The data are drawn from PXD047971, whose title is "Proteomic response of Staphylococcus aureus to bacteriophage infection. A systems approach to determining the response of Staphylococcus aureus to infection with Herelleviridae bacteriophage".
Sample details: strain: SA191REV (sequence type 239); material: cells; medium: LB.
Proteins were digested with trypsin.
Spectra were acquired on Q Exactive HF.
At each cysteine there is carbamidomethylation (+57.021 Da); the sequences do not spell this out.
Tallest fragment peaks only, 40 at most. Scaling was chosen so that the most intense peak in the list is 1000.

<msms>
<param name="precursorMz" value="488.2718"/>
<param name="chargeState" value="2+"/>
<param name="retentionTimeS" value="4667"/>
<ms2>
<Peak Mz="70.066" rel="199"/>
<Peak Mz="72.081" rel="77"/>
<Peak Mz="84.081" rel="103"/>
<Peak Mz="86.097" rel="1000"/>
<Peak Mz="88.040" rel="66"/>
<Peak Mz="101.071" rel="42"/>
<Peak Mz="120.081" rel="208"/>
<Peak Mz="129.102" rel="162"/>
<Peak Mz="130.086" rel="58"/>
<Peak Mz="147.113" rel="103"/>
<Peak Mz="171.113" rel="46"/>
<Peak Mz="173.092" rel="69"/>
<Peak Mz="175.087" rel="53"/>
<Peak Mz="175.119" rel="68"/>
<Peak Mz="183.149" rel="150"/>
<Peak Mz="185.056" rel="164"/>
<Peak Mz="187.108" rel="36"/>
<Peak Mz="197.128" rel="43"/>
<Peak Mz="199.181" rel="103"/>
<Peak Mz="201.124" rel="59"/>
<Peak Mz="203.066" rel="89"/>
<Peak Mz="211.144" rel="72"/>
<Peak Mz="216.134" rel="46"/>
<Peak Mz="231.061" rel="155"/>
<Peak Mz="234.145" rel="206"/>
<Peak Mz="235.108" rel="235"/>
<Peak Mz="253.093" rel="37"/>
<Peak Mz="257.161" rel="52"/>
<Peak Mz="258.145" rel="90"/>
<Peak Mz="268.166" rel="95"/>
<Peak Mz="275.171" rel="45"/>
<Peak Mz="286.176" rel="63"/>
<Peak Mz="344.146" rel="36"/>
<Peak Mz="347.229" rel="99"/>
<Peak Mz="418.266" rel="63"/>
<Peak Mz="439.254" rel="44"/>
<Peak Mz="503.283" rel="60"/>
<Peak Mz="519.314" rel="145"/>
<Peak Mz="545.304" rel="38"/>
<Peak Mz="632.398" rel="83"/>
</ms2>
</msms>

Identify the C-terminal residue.
Lysine, i.e. K.

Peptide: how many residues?
9 residues in total.

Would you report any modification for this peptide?
No, none to report.

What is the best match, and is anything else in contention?
1. DDLITALSK: 99%

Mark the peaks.
147.113 → y1
234.145 → y2
347.229 → y3
418.266 → y4
519.314 → y5
632.398 → y6
231.061 → b2
344.146 → b3
129.102 → y1-H2O
130.086 → y1-NH3
216.134 → y2-H2O
201.124 → y4-NH3^2
88.040 → a1
203.066 → a2
173.092 → TA internal
268.166 → ITA-H2O internal
286.176 → ITA internal
84.081 → immonium K-NH3
86.097 → immonium L/I

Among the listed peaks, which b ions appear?
b2 and b3.

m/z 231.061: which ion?
m/z 231.061 = b2; the first 2 residues (DD), charge 1+.